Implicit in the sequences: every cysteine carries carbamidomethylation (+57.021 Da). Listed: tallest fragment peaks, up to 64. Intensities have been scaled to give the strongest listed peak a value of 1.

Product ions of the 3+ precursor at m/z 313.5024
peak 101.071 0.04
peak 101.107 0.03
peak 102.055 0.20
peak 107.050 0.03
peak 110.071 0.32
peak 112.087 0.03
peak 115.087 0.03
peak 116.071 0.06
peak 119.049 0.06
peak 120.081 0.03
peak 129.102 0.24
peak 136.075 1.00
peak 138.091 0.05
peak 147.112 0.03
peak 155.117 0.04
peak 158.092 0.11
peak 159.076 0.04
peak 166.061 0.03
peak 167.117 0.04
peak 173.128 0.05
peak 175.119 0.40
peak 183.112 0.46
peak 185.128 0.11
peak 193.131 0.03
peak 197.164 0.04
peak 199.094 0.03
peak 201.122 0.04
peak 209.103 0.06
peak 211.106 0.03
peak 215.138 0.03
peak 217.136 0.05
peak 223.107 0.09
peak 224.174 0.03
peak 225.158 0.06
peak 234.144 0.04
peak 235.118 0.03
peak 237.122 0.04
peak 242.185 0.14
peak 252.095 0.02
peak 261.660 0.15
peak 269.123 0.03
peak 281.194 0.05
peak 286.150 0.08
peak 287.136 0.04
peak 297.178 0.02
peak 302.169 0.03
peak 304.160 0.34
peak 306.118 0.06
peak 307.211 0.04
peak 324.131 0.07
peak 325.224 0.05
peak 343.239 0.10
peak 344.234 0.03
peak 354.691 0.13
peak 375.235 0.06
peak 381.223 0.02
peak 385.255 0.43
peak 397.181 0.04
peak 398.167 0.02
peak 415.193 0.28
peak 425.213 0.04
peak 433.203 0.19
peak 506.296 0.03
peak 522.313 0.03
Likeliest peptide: KLTYEER [confident]
Molecular formula: C41H67N11O14
Backbone bonds with an ion: 4 of 6
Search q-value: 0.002
Observed mass: 937.485 Da
Fragment matches: y1 = 175.119, y2 = 304.160, y3 = 433.203, b2 = 242.185, b4 = 506.296, y1-NH3 = 158.092, y2-H2O = 286.150, y2-NH3 = 287.136, y3-H2O = 415.193, b2-H2O = 224.174, b2-NH3 = 225.158, b3-H2O = 325.224, a1 = 101.107, internal LT = 215.138, imm. E = 102.055, imm. R-NH3 = 112.087, imm. Y = 136.075

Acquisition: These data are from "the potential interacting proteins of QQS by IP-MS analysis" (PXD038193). The specimen is from Arabidopsis thaliana. The sample: material: anthers; time: flower stage 12-15; genotype: QQS overexpression (35S:QQS-GFP); extract: anti-GFP immunoprecipitation. The digestion used trypsin. Which instrument and fragmentation? LTQ and HCD.